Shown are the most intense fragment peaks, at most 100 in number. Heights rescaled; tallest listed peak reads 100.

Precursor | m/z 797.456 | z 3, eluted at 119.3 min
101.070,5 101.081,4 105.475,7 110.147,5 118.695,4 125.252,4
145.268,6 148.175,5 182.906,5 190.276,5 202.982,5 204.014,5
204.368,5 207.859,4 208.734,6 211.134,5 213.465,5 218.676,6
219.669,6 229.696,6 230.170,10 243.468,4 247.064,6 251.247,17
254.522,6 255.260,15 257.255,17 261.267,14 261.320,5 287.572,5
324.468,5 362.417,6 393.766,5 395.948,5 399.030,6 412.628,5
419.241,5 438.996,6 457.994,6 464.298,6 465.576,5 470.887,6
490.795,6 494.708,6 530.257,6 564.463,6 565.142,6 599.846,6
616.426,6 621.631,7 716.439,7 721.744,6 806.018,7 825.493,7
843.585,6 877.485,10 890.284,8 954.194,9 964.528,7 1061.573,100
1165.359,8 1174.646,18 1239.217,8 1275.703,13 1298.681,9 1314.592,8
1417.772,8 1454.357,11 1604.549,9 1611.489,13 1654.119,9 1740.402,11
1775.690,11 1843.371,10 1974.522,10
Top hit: [TMT6plex]-K[TMT6plex]SNAQQTLPSIVQQYAR, probability 90%
Modifications: a TMT 6/10/11-plex tag on the N-terminus and a TMT 6/10/11-plex tag on K1
Theoretical neutral mass: 2389.3483 Da
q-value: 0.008
Organism: Mytilus galloprovincialis
Neutral mass: 2389.346 Da
Order not fixed by the main ion series: K1-Q6, I11-R17
Fragment matches:
101.07 Q immonium
230.17 whole tag
599.85 b7-H2O^2+
877.49 y7
964.53 y8
1061.57 y9
1174.65 y10
1275.70 y11

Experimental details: Source organism: Mytilus galloprovincialis. The sample: run type: fraction series; material: gills; mixed conditions: control, solvent control (acetone) and TDCPP 10 µg/L at 7 and 28 days; extract: high pH reversed-phase peptide fraction; fraction: fraction 8. The protease here was trypsin. Which instrument? LTQ Orbitrap Elite.